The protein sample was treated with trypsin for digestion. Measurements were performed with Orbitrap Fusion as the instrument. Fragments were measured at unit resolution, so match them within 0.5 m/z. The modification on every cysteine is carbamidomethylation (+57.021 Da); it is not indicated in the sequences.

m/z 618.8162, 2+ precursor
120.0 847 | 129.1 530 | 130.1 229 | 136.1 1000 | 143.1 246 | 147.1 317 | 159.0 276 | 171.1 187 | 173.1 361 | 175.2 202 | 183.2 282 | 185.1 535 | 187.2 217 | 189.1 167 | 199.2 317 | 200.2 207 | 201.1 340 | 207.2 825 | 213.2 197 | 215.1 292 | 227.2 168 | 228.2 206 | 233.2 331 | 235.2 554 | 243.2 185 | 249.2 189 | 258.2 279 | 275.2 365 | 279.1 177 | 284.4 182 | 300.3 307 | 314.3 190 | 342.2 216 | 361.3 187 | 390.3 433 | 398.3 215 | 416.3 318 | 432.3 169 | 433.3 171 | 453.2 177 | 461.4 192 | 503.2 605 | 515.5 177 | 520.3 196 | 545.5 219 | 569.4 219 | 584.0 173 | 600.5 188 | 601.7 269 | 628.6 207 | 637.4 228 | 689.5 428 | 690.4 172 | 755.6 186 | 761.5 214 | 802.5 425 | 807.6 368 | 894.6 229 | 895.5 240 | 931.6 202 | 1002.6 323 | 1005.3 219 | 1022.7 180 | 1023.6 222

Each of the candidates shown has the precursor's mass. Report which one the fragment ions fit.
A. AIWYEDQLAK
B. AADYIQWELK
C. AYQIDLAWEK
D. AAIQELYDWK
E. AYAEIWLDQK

(E)
How many b and y ions match? 3 for A, 3 for B, 4 for C, 2 for D and 9 for E.

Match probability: 0.99
Identified fragments: 136.1 = Y immonium, 207.2 = a2, 503.2 = y4, 235.2 = b2, 129.1 = y1-H2O, 390.3 = y3, 689.5 = y5, 802.5 = y6, 275.2 = y2, 1002.6 = y8, 147.1 = y1, 258.2 = y2-NH3, 159.0 = W immonium, 931.6 = y7, 690.4 = y5 iso1